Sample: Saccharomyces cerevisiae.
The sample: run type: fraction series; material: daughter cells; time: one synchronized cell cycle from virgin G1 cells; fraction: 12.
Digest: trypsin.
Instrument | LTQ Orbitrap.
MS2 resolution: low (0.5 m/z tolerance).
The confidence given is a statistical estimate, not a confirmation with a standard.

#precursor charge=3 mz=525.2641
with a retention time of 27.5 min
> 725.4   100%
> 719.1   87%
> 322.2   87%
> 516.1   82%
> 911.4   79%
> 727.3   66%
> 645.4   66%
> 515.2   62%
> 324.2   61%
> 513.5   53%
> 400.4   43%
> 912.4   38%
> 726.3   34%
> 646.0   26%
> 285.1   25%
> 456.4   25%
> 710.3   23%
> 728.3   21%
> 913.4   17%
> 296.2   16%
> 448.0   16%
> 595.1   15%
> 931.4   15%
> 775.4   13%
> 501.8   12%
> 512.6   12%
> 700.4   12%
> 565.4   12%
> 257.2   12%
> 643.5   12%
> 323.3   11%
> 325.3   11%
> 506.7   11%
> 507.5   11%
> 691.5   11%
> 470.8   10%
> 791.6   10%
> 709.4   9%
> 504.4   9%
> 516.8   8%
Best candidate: HFTYPEGVKPQDR [confident, 99%]
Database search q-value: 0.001
From protein: Transcription factor STP2 (STP2, P38704)
Residues: 267-279
Species: Saccharomyces cerevisiae
Measured neutral mass: 1572.770 Da
Ions assigned: {"y12++": 719.1, "y5++": 322.2, "y11++": 645.4, "y4": 515.2, "y9++": 513.5, "y7++": 400.4, "b2": 285.1, "y10++": 595.1, "b8": 931.4, "b6": 775.4, "b12++": 700.4, "a2": 257.2, "b12-H2O++": 691.5, "y9-H2O++": 504.4}